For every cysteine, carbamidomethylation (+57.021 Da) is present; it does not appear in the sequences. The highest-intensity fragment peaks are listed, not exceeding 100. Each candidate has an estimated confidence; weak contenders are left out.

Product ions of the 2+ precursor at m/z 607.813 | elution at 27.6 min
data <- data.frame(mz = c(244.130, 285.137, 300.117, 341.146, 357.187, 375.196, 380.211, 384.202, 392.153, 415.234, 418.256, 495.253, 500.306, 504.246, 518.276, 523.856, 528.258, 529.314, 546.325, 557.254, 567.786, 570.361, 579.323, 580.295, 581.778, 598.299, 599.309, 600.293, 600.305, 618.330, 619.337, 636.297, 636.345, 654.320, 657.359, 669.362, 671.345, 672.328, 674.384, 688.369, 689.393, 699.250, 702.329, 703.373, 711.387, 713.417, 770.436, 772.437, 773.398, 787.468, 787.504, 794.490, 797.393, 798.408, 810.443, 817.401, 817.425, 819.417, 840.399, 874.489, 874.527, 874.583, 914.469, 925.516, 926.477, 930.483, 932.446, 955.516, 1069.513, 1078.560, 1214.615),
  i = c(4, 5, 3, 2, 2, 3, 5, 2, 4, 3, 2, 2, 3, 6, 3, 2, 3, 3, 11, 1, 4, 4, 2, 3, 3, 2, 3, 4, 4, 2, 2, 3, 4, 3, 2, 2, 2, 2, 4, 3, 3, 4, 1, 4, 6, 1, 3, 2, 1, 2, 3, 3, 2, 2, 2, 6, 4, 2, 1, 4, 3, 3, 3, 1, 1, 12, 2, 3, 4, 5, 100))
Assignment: HFLEAIENNK [confident]
Modifications: none
Formula: C54H83N15O17
Calculated mass: 1213.6091 Da
Bond coverage: 6 of 9
Protein match: Zinc finger CCCH domain-containing protein 15 (ZC3H15, Q8WU90)
Residues the ladder does not order: H1-F2, N8-K10
Annotation:
y2-NH3 244.130
b2 285.137
y3-H2O 357.187
y3 375.196
b3-H2O 380.211
y4 504.246
b5-H2O 580.295
b5 598.299
p-NH3^2 599.309
y5-NH3 600.293
y6-NH3 671.345
y6 688.369
b6 711.387
y7 817.401
y8 930.483
p 1214.615

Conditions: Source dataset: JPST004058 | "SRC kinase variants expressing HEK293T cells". This sample is of Homo sapiens origin. Recorded for this sample: strain: HEK293T; material: cell lysate; extract: TiO2 phosphopeptide enrichment. Enzyme used for proteolysis: trypsin.